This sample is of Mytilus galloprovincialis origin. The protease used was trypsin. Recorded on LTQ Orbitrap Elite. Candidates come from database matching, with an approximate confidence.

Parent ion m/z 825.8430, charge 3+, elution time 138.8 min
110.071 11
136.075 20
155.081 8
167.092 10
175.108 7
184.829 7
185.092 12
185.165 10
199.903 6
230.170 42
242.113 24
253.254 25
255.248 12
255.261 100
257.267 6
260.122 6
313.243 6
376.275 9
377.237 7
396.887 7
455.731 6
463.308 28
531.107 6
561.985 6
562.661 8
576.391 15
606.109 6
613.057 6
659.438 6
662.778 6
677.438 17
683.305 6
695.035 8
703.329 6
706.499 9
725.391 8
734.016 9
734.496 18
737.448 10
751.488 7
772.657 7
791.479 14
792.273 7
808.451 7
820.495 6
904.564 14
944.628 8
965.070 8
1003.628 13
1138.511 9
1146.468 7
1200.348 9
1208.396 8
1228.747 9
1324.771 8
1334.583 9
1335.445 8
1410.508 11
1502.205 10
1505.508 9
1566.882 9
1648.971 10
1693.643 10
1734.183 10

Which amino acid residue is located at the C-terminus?
Lysine, K.

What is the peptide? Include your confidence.
[TMT6plex]-FK[TMT6plex]PIGPSSTVVLNTLSK[TMT6plex] (near certain)

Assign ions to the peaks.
{"230.17": "cleaved tag", "242.11": "int. GPS", "376.28": "y1+", "377.24": "b1+", "463.31": "y2+", "576.39": "y3+", "677.44": "y4+", "706.50": "a2+", "734.50": "b2+", "791.48": "y5+", "904.56": "y6+", "944.63": "b4+", "1003.63": "y7+"}

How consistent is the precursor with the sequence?
The computed m/z is 825.8433; the error is therefore -0.4 ppm.

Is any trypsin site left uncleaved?
Count: 0.

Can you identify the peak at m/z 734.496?
m/z 734.496 corresponds to b2+, i.e. the first 2 residues (FK), charge 1+.

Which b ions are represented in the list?
b1, b2 and b4.